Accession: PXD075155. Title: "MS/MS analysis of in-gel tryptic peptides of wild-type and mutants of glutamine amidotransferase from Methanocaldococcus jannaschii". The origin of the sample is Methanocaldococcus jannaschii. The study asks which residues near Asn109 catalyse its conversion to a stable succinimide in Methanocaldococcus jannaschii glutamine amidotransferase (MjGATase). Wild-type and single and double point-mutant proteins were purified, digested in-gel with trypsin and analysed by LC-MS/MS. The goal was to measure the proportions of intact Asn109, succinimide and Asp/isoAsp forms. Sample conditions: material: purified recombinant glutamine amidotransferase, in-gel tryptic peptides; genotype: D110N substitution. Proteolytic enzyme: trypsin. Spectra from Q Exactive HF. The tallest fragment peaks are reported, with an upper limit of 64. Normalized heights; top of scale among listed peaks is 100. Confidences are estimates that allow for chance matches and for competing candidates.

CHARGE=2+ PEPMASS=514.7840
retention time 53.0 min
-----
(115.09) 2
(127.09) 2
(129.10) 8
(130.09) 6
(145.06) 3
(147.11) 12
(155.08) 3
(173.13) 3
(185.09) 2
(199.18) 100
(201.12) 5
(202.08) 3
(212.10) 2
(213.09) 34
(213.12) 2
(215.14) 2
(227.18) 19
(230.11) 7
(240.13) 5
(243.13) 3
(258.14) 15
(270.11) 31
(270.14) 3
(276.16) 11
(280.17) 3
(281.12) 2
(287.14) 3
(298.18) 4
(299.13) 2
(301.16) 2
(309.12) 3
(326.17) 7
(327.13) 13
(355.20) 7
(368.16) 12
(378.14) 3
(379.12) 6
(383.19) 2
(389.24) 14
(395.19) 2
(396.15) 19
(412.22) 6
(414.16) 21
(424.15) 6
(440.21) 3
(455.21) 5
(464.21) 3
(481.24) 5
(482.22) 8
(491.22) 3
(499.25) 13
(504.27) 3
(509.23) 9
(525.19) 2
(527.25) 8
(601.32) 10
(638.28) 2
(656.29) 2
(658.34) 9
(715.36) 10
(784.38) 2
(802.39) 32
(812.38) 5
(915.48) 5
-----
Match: ILSGGPDIEK
Reliability: 0.99
Modified residues: none
Intensity explained: 68%
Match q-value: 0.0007
Protein's organism: Methanocaldococcus jannaschii
Peptide ends: one end was not made by the enzyme
Order not shown by the fragments: none
What each peak is: 127.09 = internal-GP-28, 129.10 = y1-18, 130.09 = y1-17, 145.06 = internal-SG, 147.11 = y1, 155.08 = internal-GP, 173.13 = internal-LS-28, 185.09 = internal-PD-28, 199.18 = a2, 201.12 = internal-LS, 202.08 = internal-SGG, 212.10 = internal-GGP, 213.09 = internal-PD, 215.14 = internal-IE-28, 227.18 = b2, 243.13 = internal-IE, 258.14 = y2-18, 270.11 = internal-GPD, 276.16 = y2, 299.13 = internal-SGGP, 301.16 = y5(2+), 326.17 = internal-PDI, 327.13 = internal-GGPD, 383.19 = internal-GPDI, 389.24 = y3, 455.21 = internal-PDIE, 504.27 = y4, 601.32 = y5, 658.34 = y6, 715.36 = y7, 784.38 = y8-18, 802.39 = y8, 915.48 = y9